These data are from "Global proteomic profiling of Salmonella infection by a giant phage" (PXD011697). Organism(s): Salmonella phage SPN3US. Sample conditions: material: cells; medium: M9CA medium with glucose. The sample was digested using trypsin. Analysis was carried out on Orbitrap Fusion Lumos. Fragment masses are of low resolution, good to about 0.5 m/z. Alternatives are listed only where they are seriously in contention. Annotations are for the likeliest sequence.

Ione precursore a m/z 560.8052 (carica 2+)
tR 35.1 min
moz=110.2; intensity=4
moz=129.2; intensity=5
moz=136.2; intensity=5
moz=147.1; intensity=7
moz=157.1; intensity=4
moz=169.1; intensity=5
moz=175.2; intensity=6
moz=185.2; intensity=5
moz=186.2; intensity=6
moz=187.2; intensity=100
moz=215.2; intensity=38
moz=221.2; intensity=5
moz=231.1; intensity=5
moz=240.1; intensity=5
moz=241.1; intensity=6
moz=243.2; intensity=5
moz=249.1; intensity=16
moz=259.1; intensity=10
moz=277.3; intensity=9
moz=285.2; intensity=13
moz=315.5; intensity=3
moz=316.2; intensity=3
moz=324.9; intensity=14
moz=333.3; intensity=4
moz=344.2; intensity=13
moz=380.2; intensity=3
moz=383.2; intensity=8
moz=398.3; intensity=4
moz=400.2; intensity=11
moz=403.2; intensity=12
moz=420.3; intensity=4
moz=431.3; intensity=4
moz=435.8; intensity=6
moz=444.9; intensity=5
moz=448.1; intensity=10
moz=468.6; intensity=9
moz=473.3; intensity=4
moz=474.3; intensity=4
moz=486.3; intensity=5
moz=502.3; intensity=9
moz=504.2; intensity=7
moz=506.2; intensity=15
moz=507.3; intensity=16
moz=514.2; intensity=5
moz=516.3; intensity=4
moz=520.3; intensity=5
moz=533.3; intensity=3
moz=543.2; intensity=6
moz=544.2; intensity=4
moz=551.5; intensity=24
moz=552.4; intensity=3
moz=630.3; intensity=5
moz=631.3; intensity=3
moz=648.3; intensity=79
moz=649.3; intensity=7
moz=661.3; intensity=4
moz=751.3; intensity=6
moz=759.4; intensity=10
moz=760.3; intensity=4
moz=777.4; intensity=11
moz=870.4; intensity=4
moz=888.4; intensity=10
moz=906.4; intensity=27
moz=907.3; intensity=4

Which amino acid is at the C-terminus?
Lysine, written K.

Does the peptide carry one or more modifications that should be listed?
Modifications to report: none.

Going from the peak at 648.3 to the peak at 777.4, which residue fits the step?
The separation is 129.1, consistent with glutamate (E) at residue mass 129.0.

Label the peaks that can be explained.
y1 147.1; y3 383.2; y6 648.3; y6++ 324.9; y7 777.4; y8 906.4; b2 215.2; b3 344.2; b4 473.3; y1-H2O 129.2; y5-H2O 533.3; y6-H2O 630.3; y7-H2O 759.4; y8-H2O 888.4; a2 187.2; a3 316.2; y8 isotope 907.3

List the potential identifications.
TLEEPPAHVK (prob. 99%)

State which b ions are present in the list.
b2, b3 and b4.